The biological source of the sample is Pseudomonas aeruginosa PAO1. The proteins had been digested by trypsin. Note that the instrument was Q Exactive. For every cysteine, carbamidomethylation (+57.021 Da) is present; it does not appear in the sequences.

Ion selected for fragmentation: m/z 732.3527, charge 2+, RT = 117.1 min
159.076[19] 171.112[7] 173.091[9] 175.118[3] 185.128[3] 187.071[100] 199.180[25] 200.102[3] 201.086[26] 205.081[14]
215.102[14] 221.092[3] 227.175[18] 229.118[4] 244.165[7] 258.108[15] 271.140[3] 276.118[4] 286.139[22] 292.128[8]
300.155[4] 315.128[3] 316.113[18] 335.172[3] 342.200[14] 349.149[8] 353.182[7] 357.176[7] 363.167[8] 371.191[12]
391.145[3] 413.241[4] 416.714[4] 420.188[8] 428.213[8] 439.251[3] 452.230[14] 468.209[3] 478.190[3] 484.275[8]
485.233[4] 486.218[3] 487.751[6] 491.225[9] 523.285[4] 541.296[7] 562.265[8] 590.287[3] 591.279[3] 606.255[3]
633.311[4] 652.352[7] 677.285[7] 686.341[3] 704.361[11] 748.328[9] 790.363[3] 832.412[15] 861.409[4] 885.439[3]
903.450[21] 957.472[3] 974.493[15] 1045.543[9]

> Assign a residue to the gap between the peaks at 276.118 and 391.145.
gap=115.027; residue=aspartate (D); residue mass=115.027

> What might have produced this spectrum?
  LLDAAGYQAAVDAEG - 0.99

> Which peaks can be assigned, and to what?
m/z 187.071: y2-H2O
m/z 201.086: int AE
m/z 199.180: a2
m/z 286.139: int AVD
m/z 903.450: b9
m/z 316.113: int DAE
m/z 227.175: b2
m/z 974.493: b10
m/z 832.412: b8
m/z 258.108: y3-H2O
m/z 215.102: int VD
m/z 205.081: y2
m/z 342.200: b3
m/z 371.191: int LDAA
m/z 704.361: b7
m/z 173.091: int AE-CO
m/z 349.149: int GYQ
m/z 363.167: int YQA
m/z 420.188: int AGYQ
m/z 292.128: int YQ
m/z 484.275: b5
m/z 171.112: int AV
m/z 357.176: int AAVD
m/z 541.296: b6
m/z 523.285: b6-H2O
m/z 413.241: b4
m/z 300.155: int LDA
m/z 229.118: int LD
m/z 276.118: y3
m/z 315.128: int DAAG
m/z 391.145: y4
m/z 957.472: b10-NH3
m/z 200.102: int QA
m/z 271.140: int QAA
m/z 221.092: int GY
m/z 686.341: b7-H2O
m/z 885.439: b9-H2O

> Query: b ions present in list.
b2, b3, b4, b5, b6, b7, b8, b9 and b10.

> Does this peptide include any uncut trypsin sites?
It has none.

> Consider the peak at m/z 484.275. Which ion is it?
At m/z 484.275 the ion is b5, which denotes the first 5 residues (LLDAA), charge 1+.

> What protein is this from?
Glycine cleavage system H protein 2 (gcvH2, Q9HTX6), residues 115 to 129.